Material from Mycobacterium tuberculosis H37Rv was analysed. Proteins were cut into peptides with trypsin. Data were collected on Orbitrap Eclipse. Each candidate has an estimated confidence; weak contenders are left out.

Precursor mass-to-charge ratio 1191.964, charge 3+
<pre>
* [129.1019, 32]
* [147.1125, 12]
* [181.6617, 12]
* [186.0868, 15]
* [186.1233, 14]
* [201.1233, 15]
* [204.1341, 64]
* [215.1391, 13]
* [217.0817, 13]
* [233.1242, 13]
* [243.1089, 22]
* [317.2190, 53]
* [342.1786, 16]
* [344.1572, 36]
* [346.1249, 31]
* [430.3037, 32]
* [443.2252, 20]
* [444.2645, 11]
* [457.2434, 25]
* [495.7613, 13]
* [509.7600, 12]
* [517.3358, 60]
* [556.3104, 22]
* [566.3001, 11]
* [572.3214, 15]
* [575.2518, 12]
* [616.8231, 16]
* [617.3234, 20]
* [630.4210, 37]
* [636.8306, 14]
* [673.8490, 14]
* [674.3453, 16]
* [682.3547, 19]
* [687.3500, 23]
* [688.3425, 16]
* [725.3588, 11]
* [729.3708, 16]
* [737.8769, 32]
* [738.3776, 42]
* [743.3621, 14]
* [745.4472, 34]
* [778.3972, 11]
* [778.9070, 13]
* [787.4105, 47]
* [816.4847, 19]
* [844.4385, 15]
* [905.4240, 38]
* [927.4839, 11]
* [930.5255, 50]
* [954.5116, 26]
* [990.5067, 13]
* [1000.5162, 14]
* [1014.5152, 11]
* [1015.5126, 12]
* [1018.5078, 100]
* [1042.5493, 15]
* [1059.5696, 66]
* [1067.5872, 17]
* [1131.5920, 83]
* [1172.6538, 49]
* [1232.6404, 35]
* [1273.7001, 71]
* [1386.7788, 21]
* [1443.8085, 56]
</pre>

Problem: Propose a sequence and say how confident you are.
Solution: KAMLQDM(ox)AILTGGQVISEEVGLTLENADLSLLGK
Certainty: near certain

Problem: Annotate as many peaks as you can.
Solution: 129.10 [y1-H2O]; 147.11 [y1]; 186.09 [internal GQ]; 186.12 [y2-H2O]; 201.12 [internal IS]; 204.13 [y2]; 215.14 [internal LT]; 217.08 [internal SE]; 243.11 [internal GGQ]; 317.22 [y3]; 342.18 [internal GGQV]; 344.16 [internal TGGQ]; 346.12 [internal SEE]; 430.30 [y4]; 444.26 [b4]; 509.76 [b9++]; 517.34 [y5]; 566.30 [b10++]; 572.32 [b5]; 616.82 [b11++]; 617.32 [b11++ M+1]; 630.42 [y6]; 673.85 [b13++]; 674.35 [b13++ M+1]; 687.35 [b6]; 737.88 [b14++]; 738.38 [b14++ M+1]; 745.45 [y7]; 778.40 [b15-H2O++]; 787.41 [b15++]; 816.48 [y8]; 905.42 [b8]; 930.53 [y9]; 954.51 [b9-CH4SO]; 990.51 [a9]; 1018.51 [b9]; 1042.55 [y10-NH3]; 1059.57 [y10]; 1067.59 [b10-CH4SO]; 1131.59 [b10]; 1172.65 [y11]; 1232.64 [b11]; 1273.70 [y12]; 1386.78 [y13]; 1443.81 [y14]

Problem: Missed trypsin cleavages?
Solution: 1, located after K1.

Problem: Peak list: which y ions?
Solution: y1, y2, y3, y4, y5, y6, y7, y8, y9, y10, y11, y12, y13 and y14.

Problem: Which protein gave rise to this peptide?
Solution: Chaperonin GroEL 2 (groEL2, P9WPE7), residues 284 to 317.